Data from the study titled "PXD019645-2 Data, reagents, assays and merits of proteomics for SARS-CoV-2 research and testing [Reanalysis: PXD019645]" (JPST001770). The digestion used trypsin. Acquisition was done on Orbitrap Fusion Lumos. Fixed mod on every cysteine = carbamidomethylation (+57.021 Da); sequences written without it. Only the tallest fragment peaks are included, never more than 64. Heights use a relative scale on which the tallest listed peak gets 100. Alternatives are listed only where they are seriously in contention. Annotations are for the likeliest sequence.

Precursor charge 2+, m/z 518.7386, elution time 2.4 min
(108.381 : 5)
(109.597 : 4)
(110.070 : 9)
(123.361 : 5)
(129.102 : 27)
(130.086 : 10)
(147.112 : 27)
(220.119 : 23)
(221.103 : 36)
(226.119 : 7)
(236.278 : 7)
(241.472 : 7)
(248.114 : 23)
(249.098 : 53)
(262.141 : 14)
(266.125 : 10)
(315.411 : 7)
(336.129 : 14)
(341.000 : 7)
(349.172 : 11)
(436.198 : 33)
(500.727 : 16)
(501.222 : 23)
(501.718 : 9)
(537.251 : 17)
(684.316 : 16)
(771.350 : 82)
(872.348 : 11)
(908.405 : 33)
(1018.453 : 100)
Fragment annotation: 147.11 (y(1) +K); 262.14 (y(2) +D); 349.17 (y(3) +S); 436.20 (y(4) +S); 537.25 (y(5) +T); 684.32 (y(6) +F); 771.35 (y(7) +S); 908.41 (y(8) +H); 266.13 (b(2) +QH); 129.10 (y(1)-H2O); 130.09 (y(1)-NH3); 248.11 (b(2)-H2O); 249.10 (b(2)-NH3); 336.13 (b(3)-NH3); 872.35 (b(8)-H2O); 110.07 (immonium H)
Proposed peptide: QHSFTSSDK (confident)
Mods: none; Formula: C43H65N13O17; Precursor error: +0.5 ppm; Matched intensity: 60%; Bonds covered: 8 of 8; Neutral mass: 1035.463 Da; Stretches of unproven order: none